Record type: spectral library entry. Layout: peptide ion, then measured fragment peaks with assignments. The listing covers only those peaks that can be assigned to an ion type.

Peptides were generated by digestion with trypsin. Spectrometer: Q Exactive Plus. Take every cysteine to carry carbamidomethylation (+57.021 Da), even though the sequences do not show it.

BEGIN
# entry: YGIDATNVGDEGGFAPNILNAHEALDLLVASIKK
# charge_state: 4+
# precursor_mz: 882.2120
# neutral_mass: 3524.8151
1508.898(4) = y14 M+1
1507.883(4) = y14
1467.646(5) = b15
1449.633(4) = b15-H2O
1436.841(22) = y13
1299.789(18) = y12
1249.532(44) = b13
1232.513(20) = b13-NH3
1231.518(15) = b13-H2O
1196.173(15) = y23²⁺
1170.751(19) = y11
1139.155(6) = y21²⁺
1099.710(12) = y10
1065.618(18) = y20²⁺
1030.101(100) = y19²⁺
1021.582(11) = y19-NH3²⁺
1006.443(14) = b10
986.621(13) = y9
981.570(5) = y18²⁺
924.560(5) = y17²⁺
871.596(16) = y8
868.005(16) = y16²⁺
834.394(24) = b8
817.375(14) = b8-NH3
816.392(5) = b8-H2O
811.970(5) = y15²⁺ M+1
811.465(4) = y15²⁺
758.513(13) = y7
735.329(14) = b7
718.303(11) = b7-NH3
717.317(4) = b7-H2O
645.432(22) = y6
623.351(6) = PNILNA internal
621.286(11) = b6
603.280(11) = b6-H2O
546.362(18) = y5
520.240(5) = b5
475.321(20) = y4
449.203(12) = b4
402.160(4) = DATN internal
396.224(3) = APNI internal
388.291(3) = y3
359.120(4) = GDEG internal
325.188(29) = PNI internal
302.098(5) = GDE internal
283.140(5) = APN internal
275.207(21) = y2
262.120(4) = GGF internal
END
Estimated confidence: confident

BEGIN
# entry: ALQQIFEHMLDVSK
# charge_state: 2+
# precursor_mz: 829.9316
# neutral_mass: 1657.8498
1346.656(17) = y11
1329.657(20) = y11-NH3
1326.652(47) = b11
1218.613(41) = y10
1105.532(100) = y9
967.494(13) = b8
958.468(38) = y8
692.361(18) = y6
561.320(21) = y5
448.240(22) = y4
441.244(37) = b4
333.212(16) = y3
313.187(44) = b3
257.124(64) = QQ internal
234.144(49) = y2
216.133(17) = y2-H2O
185.128(37) = b2
157.133(47) = a2
147.112(43) = y1
130.086(20) = y1-NH3
129.102(48) = y1-H2O
120.081(74) = Imm-F
END
Estimated confidence: confident

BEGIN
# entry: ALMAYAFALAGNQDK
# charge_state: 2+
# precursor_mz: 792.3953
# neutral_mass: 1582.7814
1268.629(30) = y12
1197.582(40) = y11
1034.525(72) = y10
1016.519(7) = y10-H2O
963.484(86) = y9
816.417(82) = y8
745.385(71) = y7
632.298(89) = y6
615.265(8) = y6-NH3
561.261(100) = y5
504.237(40) = y4
403.234(9) = AFAL internal
387.204(26) = b4
373.171(9) = y3-NH3
372.188(11) = y3-H2O
366.146(24) = MAY internal
359.210(7) = a4
316.168(76) = b3
306.142(39) = AYA internal
290.149(10) = AFA internal
262.138(5) = y2
256.166(6) = ALA internal
244.092(44) = QD internal
235.106(10) = AY internal
207.112(10) = AY-CO internal
203.084(23) = MA internal
185.128(89) = b2
175.090(10) = MA-CO internal
157.133(41) = a2
147.112(11) = y1
136.075(45) = Imm-Y
130.086(7) = y1-NH3
129.102(25) = y1-H2O
120.080(29) = Imm-F
END
Estimated confidence: confident

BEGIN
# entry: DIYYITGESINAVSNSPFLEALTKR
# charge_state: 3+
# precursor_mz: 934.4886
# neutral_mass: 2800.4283
1646.886(27) = y15
1532.851(14) = y14
1461.795(46) = y13
1362.734(100) = y12
1275.704(13) = y11
1161.663(26) = y10
1074.625(46) = y9
1067.559(10) = y20²⁺
717.428(15) = y6
555.243(34) = b4
392.179(80) = b3
327.133(26) = YY internal
299.138(34) = YY-CO internal
277.154(7) = IY internal
229.117(57) = b2
228.132(7) = IN internal
215.138(9) = IT internal
201.123(62) = a2
END
Estimated confidence: probable